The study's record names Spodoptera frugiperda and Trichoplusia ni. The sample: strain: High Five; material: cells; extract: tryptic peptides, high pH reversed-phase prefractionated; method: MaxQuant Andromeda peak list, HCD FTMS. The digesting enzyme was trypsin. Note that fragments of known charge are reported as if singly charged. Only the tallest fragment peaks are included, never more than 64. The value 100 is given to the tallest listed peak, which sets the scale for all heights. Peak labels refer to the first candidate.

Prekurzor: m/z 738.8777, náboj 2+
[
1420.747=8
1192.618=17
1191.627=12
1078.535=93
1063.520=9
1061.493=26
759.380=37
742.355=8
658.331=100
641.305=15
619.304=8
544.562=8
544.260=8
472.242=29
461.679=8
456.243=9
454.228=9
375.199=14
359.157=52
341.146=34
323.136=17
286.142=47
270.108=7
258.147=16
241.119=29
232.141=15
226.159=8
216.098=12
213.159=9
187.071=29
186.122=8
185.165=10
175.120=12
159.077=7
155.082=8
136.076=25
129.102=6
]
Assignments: 375.199 [y3]; 658.331 [y5]; 759.380 [y6]; 1078.535 [y9]; 1191.627 [y10]; 187.071 [b2]; 286.142 [b3]; 456.243 [b5]; 619.304 [b6]; 129.102 [y1-H2O]; 641.305 [y5-NH3]; 742.355 [y6-NH3]; 159.077 [a2]; 258.147 [a3]; 185.165 [int. VL-CO]; 213.159 [int. VL]; 136.076 [immonium Y]
Matches: {"N(+0.98)AVLGYVTPWNNK": "almost certain"}
Precursor error: -0.0 ppm
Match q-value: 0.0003
Neutral mass: 1475.741 Da